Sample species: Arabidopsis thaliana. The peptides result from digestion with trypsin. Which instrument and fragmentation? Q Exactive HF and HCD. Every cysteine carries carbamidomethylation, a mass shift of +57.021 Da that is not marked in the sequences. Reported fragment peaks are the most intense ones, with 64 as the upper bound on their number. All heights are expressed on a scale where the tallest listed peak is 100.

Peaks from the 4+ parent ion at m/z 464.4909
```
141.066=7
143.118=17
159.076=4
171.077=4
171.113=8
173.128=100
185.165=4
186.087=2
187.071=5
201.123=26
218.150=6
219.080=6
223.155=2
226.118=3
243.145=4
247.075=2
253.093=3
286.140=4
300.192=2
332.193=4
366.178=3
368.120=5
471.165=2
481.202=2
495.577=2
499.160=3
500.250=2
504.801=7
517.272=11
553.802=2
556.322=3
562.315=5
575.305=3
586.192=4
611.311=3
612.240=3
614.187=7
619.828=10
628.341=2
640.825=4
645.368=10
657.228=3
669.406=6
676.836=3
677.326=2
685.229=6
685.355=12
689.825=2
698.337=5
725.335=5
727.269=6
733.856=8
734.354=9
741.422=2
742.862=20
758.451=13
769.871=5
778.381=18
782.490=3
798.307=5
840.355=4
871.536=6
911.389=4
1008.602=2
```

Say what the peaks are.
218.150 = y2 +KA, 332.193 = y3 +N, 517.272 = y5 +GQ, 645.368 = y6 +K, 758.451 = y7 +L, 871.536 = y8 +I, 1008.602 = y9 +H, 504.801 = y9(2+), 562.315 = y10(2+) +D, 619.828 = y11(2+) +D, 685.355 = y12(2+) +M, 742.862 = y13(2+) +D, 495.577 = y13(3+), 778.381 = y14(2+) +A, 201.123 = b2 +SL, 300.192 = b3 +V, 500.250 = y5-NH3, 628.341 = y6-NH3, 741.422 = y7-NH3, 553.802 = y10-NH3(2+), 611.311 = y11-NH3(2+), 676.836 = y12-NH3(2+), 733.856 = y13-H2O(2+), 734.354 = y13-NH3(2+), 769.871 = y14-NH3(2+), 173.128 = a2, 143.118 = VA-CO internal, 159.076 = AD-CO internal, 171.113 = VA internal, 186.087 = GQ internal, 187.071 = AD internal, 219.080 = DM-CO internal, 243.145 = NK internal, 247.075 = DM internal, 253.093 = DH internal, 286.140 = VAD internal, 366.178 = DHI internal, 368.120 = DDH internal, 481.202 = DDHI internal, 499.160 = MDDH internal

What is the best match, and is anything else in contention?
  SLVADMDDHILKGQNKA 0.99

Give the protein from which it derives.
F10B6.35 (Q9LQT7), residues 545 to 561 (not unique: other genes encoding it, 2).

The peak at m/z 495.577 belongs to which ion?
For m/z 495.577, the assignment is y13(3+): the last 13 residues (DMDDHILKGQNKA), charge 3+.

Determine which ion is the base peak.
m/z 173.128 is assigned as a2, that is, the first 2 residues (SL), charge 1+, minus CO.

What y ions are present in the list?
y2, y3, y5, y6, y7, y8, y9, y10, y11, y12, y13 and y14.